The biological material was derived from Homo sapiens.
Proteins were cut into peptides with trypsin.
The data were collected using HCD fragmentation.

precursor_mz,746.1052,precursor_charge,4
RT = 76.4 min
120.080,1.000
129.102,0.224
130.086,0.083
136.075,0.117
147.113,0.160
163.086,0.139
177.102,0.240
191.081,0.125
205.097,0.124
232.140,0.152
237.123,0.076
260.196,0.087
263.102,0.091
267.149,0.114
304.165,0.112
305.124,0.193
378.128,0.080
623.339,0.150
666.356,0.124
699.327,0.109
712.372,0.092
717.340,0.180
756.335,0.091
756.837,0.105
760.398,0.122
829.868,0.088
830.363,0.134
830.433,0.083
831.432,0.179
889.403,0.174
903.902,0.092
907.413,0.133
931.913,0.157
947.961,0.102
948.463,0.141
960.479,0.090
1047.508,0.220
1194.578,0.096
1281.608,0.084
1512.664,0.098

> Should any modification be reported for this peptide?
Yes, modified as follows: carbamylation on the N-terminus.

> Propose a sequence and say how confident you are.
* (+43.01)-FISDKDASIVGFFDDSFSEAHSEFLK (confidence 99%)

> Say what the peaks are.
* 120.080 = Imm-F
* 177.102 = internal GF-CO
* 129.102 = y1-H2O
* 1047.508 = y9
* 831.432 = y7
* 889.403 = b8-H2O
* 147.113 = y1
* 931.913 = y16^2
* 623.339 = y5
* 163.086 = a1
* 830.363 = y14^2+i
* 907.413 = b8
* 191.081 = b1
* 205.097 = internal GF
* 760.398 = y6
* 304.165 = b2
* 756.837 = y13^2+i
* 1194.578 = y10
* 756.335 = y13^2
* 263.102 = internal FD
* 960.479 = y8
* 829.868 = y14^2
* 260.196 = y2
* 1281.608 = y11
* 130.086 = y1-NH3
* 378.128 = internal FDD

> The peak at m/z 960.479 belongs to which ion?
At m/z 960.479 the ion is y8, which denotes the last 8 residues (EAHSEFLK), charge 1+.